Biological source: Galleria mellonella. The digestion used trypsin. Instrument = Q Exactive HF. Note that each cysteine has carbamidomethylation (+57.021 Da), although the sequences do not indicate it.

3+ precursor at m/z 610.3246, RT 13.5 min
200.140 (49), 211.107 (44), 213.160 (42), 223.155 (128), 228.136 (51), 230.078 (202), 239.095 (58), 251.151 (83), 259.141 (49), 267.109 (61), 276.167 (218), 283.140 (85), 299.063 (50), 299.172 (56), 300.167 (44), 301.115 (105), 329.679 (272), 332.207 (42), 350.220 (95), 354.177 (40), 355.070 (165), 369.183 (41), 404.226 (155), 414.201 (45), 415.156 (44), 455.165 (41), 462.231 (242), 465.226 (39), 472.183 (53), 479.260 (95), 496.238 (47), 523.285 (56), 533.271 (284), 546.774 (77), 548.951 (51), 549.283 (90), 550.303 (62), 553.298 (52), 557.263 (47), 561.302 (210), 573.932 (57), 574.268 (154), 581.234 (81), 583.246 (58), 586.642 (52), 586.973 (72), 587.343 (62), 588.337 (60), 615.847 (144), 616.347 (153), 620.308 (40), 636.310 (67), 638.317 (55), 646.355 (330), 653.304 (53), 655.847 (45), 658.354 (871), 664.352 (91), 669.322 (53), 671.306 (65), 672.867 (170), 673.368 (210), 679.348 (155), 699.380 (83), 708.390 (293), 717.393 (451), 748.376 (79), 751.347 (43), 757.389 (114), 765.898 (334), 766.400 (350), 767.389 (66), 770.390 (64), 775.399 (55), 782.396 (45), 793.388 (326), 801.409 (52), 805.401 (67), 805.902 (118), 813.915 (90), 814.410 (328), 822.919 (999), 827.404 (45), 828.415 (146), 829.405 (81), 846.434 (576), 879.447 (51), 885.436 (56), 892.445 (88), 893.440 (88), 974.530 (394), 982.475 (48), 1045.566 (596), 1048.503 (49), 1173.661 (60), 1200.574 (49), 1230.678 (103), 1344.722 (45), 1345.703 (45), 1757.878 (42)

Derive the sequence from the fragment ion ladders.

The 3+ precursor at m/z 610.3246 corresponds to a neutral mass of 1827.952 Da.

The y series is read from the C-terminus and starts from water plus a proton (19.018):
y2 276.167: +257.149 = maybe E + K, or R + T; order not shown
y3 404.226: +128.059 = Q
y4 533.271: +129.045 = E
y5 646.355: +113.084 = L/I
y6 717.393: +71.038 = A
y7 846.434: +129.041 = E
y8 974.530: +128.096 = K
y9 1045.566: +71.036 = A
y10 1173.661: +128.095 = K
y11 1230.678: +57.017 = G
y12 1344.722: +114.044 = N
MH+ minus the last y ion: 484.24 = an unread stretch

b ions, from the N-terminus, starting at a proton (1.007):
b(n) 299.172: +298.165 = an unread stretch
b(n) 414.201: +115.029 = D

Between the cleavages of b 414.201 and y 1344.722, by the precursor mass: 71.04 = A

Combined: (298.165 Da)DANGKAKEALEQ(257.149 Da). These steps give only the mass of each gap. L is written for L/I.

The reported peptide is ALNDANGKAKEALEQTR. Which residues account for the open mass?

298.165 = ALN (calculated 298.164)
257.149 = TR (calculated 257.149)
Calculated mass 1827.944 Da; observed 1827.952 Da.

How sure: secure, 99%
What each peak is: int(KA) 200.140, int(LN) 228.136, int(ND) 230.078, y2-NH3 259.141, y2 276.167, b3 299.172, int(NGK) 300.167, int(NDA) 301.115, y3 404.226, b4 414.201, int(NDAN) 415.156, y8-NH3^2 479.260, y9^2 523.285, y4 533.271, y15^3 548.951, y15^3 M+1 549.283, y16^3 586.642, y16^3 M+1 586.973, y10^2 587.343, y11^2 615.847, y11^2 M+1 616.347, y5 646.355, y12-NH3^2 664.352, y12^2 672.867, y12^2 M+1 673.368, y6-H2O 699.380, y13^2 708.390, y6 717.393, y14-NH3^2 757.389, y14^2 765.898, y14^2 M+1 766.400, y15-H2O^2 813.915, y15-NH3^2 814.410, y15^2 822.919, y7-H2O 828.415, y7-NH3 829.405, y7 846.434, y8 974.530, y9 1045.566, y10 1173.661, y11 1230.678, y12 1344.722